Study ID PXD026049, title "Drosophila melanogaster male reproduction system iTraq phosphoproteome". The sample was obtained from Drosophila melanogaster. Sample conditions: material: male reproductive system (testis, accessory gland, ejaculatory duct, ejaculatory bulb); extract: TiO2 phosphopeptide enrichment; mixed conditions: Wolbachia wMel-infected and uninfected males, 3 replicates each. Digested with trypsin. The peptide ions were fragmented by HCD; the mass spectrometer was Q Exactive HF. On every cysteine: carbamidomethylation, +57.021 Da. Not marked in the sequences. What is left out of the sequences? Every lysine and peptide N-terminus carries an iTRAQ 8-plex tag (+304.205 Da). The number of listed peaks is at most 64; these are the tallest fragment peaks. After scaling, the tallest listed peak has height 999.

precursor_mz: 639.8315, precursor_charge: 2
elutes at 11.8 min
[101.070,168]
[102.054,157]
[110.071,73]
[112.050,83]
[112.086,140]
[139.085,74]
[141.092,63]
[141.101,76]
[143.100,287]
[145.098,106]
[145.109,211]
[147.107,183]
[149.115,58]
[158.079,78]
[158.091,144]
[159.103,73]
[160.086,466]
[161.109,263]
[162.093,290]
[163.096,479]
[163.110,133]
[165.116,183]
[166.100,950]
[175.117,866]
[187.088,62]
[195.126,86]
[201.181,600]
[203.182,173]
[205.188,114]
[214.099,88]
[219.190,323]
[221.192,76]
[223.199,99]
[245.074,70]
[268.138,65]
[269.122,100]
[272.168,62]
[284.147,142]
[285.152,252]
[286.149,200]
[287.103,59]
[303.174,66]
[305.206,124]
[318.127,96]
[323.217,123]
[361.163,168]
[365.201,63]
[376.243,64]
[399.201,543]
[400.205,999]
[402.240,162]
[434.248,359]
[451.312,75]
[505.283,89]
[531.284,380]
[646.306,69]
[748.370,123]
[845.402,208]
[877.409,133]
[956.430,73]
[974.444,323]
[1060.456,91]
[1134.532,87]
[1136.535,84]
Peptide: EAQDEVQR, near certain, 99%
Modified residues: only the fixed ones; Calculated mass: 1277.6518 Da; Mass error: -2.7 ppm; Bond coverage: 7 of 7; Protein match: Calreticulin (Calr, P29413); Species: Drosophila melanogaster; Precursor neutral mass: 1277.648 Da
Assignments:
- 175.12: y1
- 531.28: y4
- 434.25: b1
- 845.40: y7
- 286.15: y2-NH3
- 101.07: Q immonium
- 402.24: y3
- 102.05: E immonium
- 158.09: y1-NH3
- 112.09: R-NH3 immonium
- 877.41: b5
- 305.21: cleaved tag
- 748.37: b4
- 505.28: b2
- 646.31: y5
- 303.17: y2